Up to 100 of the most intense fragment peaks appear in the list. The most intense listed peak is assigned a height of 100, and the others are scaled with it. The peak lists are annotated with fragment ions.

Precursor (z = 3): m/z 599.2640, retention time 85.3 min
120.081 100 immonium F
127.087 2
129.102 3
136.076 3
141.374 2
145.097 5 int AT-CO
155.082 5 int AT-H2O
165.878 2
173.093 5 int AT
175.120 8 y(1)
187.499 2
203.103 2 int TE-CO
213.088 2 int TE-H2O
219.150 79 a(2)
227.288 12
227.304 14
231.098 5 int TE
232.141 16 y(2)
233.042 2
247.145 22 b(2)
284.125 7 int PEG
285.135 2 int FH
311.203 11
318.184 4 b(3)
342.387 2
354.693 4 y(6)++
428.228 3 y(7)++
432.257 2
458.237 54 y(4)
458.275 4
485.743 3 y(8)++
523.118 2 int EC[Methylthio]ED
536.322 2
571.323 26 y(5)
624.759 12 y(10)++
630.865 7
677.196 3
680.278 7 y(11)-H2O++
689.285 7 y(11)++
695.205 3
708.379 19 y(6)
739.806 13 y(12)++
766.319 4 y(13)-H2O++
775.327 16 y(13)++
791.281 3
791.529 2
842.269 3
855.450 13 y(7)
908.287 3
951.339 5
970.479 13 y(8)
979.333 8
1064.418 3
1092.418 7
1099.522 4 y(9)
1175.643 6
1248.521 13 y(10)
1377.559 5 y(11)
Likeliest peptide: FVATEC[Methylthio]EDFHLPEGR
Match confidence: 99%
Modified residues: methylthio (MMTS) blocking on C6; Error: -0.2 ppm; Backbone bonds with an ion: 12 of 14; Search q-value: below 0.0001; Protein match: Hexokinase-1 (HXK1, Q42525); Measured neutral mass: 1794.770 Da

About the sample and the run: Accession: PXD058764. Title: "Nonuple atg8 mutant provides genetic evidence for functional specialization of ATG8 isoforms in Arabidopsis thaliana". Organism of origin: Arabidopsis thaliana. Recorded for this sample: strain: Col-0; material: seedlings, 7-day-old; extract: streptavidin pull-down of biotinylated proteins, on-bead trypsin digest. Protein cleavage by trypsin. Acquisition: HCD on Orbitrap Exploris 480.